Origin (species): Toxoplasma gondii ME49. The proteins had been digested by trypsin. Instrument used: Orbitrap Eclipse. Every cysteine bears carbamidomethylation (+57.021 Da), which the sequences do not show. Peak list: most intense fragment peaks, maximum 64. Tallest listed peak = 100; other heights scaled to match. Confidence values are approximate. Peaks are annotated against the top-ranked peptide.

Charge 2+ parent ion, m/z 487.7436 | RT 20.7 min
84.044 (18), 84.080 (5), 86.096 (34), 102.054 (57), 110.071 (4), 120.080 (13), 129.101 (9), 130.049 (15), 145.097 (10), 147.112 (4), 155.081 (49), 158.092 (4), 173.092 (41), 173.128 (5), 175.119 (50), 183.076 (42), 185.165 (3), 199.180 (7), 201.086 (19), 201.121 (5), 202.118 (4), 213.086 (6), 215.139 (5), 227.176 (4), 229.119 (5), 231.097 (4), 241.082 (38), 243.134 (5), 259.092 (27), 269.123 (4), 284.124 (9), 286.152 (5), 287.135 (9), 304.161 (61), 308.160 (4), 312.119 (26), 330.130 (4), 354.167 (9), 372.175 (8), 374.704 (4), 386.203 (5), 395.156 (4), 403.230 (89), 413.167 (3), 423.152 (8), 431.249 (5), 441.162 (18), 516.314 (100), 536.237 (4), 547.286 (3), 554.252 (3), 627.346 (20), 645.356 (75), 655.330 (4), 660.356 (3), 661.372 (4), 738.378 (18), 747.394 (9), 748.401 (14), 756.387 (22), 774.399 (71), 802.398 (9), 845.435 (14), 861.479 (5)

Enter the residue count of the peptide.
Peptide length = 8 residues.

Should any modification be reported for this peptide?
None.

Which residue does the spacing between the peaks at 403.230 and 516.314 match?
The peaks are 113.084 apart, matching leucine or isoleucine (L/I) with residue mass 113.084.

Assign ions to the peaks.
84.044 = immonium E-H2O, 86.096 = immonium L/I, 102.054 = a1, 158.092 = y1-NH3, 173.092 = a2, 175.119 = y1, 183.076 = b2-H2O, 201.086 = b2, 201.121 = int VE-CO, 215.139 = int EL-CO, 229.119 = int VE, 231.097 = int EE-CO, 241.082 = int EE-H2O, 243.134 = int EL, 259.092 = int EE, 286.152 = y2-H2O, 287.135 = y2-NH3, 304.161 = y2, 312.119 = b3-H2O, 330.130 = b3, 354.167 = int EEL-H2O, 372.175 = int EEL, 386.203 = y3-NH3, 403.230 = y3, 441.162 = b4-H2O, 516.314 = y4, 627.346 = y5-H2O, 645.356 = y5, 756.387 = y6-H2O, 774.399 = y6, 845.435 = y7

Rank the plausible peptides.
1) EAEELVER	0.99

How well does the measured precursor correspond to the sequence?
The m/z should be 487.7431 in theory, so the error is +1.0 ppm.